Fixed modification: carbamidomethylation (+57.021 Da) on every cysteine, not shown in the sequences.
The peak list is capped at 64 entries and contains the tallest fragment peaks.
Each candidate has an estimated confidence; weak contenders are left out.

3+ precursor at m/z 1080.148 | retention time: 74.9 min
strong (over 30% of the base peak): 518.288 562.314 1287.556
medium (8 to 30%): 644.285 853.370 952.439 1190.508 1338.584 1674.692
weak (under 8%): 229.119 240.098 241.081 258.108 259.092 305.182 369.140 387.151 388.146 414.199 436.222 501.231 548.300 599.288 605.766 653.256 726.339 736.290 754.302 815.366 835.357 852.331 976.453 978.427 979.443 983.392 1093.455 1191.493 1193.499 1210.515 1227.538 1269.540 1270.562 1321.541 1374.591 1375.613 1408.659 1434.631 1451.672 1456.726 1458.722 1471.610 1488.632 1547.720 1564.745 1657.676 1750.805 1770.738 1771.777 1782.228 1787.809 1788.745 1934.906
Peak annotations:
305.182 → y3 +TGK
436.222 → y4 +M
599.288 → y5 +Y
815.366 → y7 +SE
978.427 → y8 +Y
1093.455 → y9 +D
1190.508 → y10 +P
1287.556 → y11 +P
644.285 → y11++
1374.591 → y12 +S
1488.632 → y13 +N
1674.692 → y15 +GE
387.151 → b3 +(+43.01)-DID
653.256 → b5 +HE
754.302 → b6 +T
853.370 → b7 +V
952.439 → b8 +V
1210.515 → b10 +EE
605.766 → b10++
1338.584 → b11 +Q
1451.672 → b12 +I
726.339 → b12++
1564.745 → b13 +I
1750.805 → b15 +GE
976.453 → b17++ +NS
1269.540 → y11-H2O
1471.610 → y13-NH3
1657.676 → y15-NH3
1770.738 → y16-NH3
369.140 → b3-H2O
736.290 → b6-H2O
835.357 → b7-H2O
1321.541 → b11-NH3
1434.631 → b12-NH3
1547.720 → b13-NH3
229.119 → ID internal
240.098 → EQ-H2O internal
241.081 → EE-H2O internal
258.108 → EQ internal
259.092 → EE internal
388.146 → GENS internal
414.199 → IGEN internal
Matches:
  (+43.01)-DIDHETVVEEQIIGENSPPDYSEYMTGK	0.99
Bonds covered: 19 of 27; From protein: Transcriptional repressor protein YY1 (YY1, P25490); Species: Homo sapiens; Precursor neutral mass: 3237.422 Da; Residues the ladder does not order: D1-D3, H4-E5, G14-E15, S22-E23, T26-K28

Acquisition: Organism: Homo sapiens. Sample details: strain: U2OS; treatment: untreated; time: 0 h; extract: His10-SUMO-2 conjugate purification (denaturing). Proteolytic enzyme: trypsin. Fragmented by HCD.